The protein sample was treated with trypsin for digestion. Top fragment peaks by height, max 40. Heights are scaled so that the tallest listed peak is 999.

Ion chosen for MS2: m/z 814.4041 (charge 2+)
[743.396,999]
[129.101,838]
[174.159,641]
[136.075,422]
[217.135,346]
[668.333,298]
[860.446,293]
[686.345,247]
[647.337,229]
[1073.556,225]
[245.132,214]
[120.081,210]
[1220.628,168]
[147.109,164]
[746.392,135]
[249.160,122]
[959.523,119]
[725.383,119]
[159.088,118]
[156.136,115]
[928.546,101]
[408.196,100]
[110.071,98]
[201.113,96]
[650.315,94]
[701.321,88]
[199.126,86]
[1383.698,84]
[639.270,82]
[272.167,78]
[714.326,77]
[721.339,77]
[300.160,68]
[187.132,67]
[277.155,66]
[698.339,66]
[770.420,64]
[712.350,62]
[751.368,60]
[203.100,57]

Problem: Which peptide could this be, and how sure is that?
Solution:
1) MLYFNVNVGTNDIK [good, 90%]

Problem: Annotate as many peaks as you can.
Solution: imm F = 120.08, y1-H2O = 129.10, imm Y = 136.08, a2 = 217.14, b2 = 245.13, b3 = 408.20, y6 = 647.34, y8 = 860.45, y9 = 959.52, y10 = 1073.56, y11 = 1220.63, y12 = 1383.70

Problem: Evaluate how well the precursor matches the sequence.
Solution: The calculated m/z comes out at 814.4111, for an error of -8.6 ppm.

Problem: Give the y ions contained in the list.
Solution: y6, y8, y9, y10, y11 and y12.